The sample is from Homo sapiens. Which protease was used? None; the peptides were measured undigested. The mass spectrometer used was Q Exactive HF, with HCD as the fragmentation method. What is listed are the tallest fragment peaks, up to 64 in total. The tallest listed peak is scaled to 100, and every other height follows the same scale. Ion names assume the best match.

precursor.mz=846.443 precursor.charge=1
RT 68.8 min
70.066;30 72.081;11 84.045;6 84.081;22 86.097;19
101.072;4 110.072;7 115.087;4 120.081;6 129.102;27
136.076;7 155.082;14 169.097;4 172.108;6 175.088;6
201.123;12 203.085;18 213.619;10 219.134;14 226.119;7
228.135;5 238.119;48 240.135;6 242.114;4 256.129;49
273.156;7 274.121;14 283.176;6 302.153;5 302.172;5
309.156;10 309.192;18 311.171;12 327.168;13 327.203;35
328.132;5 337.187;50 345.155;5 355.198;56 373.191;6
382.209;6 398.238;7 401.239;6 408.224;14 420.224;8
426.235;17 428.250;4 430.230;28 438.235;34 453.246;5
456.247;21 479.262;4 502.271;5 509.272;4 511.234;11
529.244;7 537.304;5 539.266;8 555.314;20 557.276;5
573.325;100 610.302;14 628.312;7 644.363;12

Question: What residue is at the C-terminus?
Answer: The residue is valine (V).

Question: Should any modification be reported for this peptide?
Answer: No modification to report.

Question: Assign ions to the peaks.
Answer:
219.134: y2
573.325: y6
644.363: y7
203.085: b2
274.121: b3
529.244: b6
628.312: b7
201.123: y2-18
401.239: y4-18
555.314: y6-18
511.234: b6-18
610.302: b7-18
175.088: a2
226.119: internal APG
238.119: internal PGT-18
256.129: internal PGT
302.172: internal TVT
327.168: internal APGT
355.198: internal PGTV
456.247: internal PGTVT
70.066: Imm-P
72.081: Imm-V

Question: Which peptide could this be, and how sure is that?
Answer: AMAPGTVTV
Est. probability: 0.98
Other contenders: -

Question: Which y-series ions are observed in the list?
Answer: y2, y6 and y7.

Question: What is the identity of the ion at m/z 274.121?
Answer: m/z 274.121 is assigned as b3, that is, the first 3 residues (AMA), charge 1+.

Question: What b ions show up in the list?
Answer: b2, b3, b6 and b7.

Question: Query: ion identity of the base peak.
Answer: Ion: y6. m/z: 573.325. Corresponds to the last 6 residues (PGTVTV), charge 1+.